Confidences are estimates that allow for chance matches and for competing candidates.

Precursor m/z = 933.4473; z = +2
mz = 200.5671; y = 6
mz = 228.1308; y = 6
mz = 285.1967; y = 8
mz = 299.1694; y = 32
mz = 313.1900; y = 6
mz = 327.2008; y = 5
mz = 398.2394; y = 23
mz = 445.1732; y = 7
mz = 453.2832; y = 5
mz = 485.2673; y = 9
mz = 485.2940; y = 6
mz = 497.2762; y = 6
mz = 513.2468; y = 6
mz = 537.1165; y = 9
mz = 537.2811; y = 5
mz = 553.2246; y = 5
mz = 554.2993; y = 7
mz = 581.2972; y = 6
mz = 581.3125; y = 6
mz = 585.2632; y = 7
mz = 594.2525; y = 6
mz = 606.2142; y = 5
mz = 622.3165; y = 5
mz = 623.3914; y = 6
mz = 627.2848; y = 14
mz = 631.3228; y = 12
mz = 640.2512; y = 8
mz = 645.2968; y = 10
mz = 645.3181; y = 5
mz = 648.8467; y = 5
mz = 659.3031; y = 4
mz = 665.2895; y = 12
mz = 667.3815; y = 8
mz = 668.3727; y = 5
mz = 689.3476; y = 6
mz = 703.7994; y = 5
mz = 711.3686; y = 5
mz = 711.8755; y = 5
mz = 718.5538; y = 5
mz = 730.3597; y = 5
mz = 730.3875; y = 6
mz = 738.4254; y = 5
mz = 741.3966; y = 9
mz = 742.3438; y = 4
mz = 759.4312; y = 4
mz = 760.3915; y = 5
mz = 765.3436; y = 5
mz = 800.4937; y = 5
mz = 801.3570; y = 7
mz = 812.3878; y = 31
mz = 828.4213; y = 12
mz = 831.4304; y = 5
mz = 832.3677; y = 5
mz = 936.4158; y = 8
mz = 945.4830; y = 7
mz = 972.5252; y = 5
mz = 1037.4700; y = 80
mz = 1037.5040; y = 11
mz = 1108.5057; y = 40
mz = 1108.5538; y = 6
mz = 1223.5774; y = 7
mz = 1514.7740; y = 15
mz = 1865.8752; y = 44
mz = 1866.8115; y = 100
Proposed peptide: NIAVSC[+57.0215]IAPGAFASDMNK
Est. probability: 0.99
Precursor mass error: -0.6 ppm | Share of listed intensity explained: 43% | Bonds covered: 9 of 17 | Protein match: D-xylose 1-dehydrogenase (CCNA_01642, A0A0H3C8G0) | Location: 184-201 | Measured neutral mass: 1864.880 Da | Cleavage: one end was not made by the enzyme | Order not shown by the fragments: N1-I2, P9-F12, S14-K18
Peak labels: 228.13 [b2], 299.17 [b3], 398.24 [b4], 485.27 [b5], 594.25 [y5], 627.28 [b6-H2O], 645.30 [b6], 665.29 [y6], 812.39 [b8-NH3], 1037.47 [y10], 1037.50 [b11-NH3], 1108.51 [y11], 1865.88 [precursor]

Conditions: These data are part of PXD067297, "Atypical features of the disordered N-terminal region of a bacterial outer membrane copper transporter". The biological material was derived from Caulobacter vibrioides NA1000. Proteins were digested with trypsin. Spectrometer: timsTOF Pro.